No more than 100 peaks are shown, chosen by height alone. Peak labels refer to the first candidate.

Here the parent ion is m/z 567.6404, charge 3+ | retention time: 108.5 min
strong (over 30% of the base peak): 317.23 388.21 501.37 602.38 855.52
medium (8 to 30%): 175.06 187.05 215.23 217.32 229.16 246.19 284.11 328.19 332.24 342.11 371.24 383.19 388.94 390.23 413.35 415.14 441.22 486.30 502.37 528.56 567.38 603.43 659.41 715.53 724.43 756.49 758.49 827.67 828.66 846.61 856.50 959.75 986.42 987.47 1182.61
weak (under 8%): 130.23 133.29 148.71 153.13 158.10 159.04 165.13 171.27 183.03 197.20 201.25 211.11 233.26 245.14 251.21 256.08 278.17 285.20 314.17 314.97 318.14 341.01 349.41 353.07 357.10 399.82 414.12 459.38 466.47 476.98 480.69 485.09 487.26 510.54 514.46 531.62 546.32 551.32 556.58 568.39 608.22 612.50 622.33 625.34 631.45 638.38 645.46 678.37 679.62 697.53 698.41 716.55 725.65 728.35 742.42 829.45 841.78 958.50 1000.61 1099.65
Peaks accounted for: 175.06 is y1 +R | 246.19 is y2 +A | 317.23 is y3 +A | 388.21 is y4 +A | 501.37 is y5 +L | 251.21 is y5++ | 602.38 is y6 +T | 715.53 is y7 +L | 846.61 is y8 +M | 197.20 is b2 +VP | 328.19 is b3 +M | 441.22 is b4 +L | 724.43 is b6 +PW | 855.52 is b7 +M | 986.42 is b8 +M | 1099.65 is b9 +L | 158.10 is y1-NH3 | 229.16 is y2-NH3 | 371.24 is y4-NH3 | 1182.61 is b10-H2O | 502.37 is y5 isotope | 603.43 is y6 isotope | 716.55 is y7 isotope | 856.50 is b7 isotope | 987.47 is b8 isotope
Leading candidate: VPMLPWMMLTLAAAR
Conf.: 0.99
Elemental formula: C78H129N19O17S3; Error: +1.0 ppm; Share of listed intensity explained: 54%; Bond coverage: 12 of 14; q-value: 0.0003; Protein: CoA ester lyase (BK022_19255, A0A1S1P2F1); Residues: 172-186; Precursor neutral mass: 1699.899 Da; Residues whose order the peaks leave open: V1-P2, P5-W6

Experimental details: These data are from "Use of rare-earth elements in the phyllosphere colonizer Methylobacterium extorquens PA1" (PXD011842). The biological material was derived from Methylorubrum extorquens PA1. The study examines how rare-earth elements such as La3+ regulate methanol dehydrogenases and other proteins in the phyllosphere bacterium Methylobacterium extorquens PA1. Proteomes of bacteria recovered from Arabidopsis thaliana leaves (in planta) were compared with those of bacteria grown on plates, and La3+-regulated proteins were identified in defined media. Sample conditions: strain: PA1; material: bacterial cells. Proteolysis was carried out with trypsin. Run on Orbitrap Fusion, fragmented with HCD. Expect fragment mass errors of up to 0.5 m/z.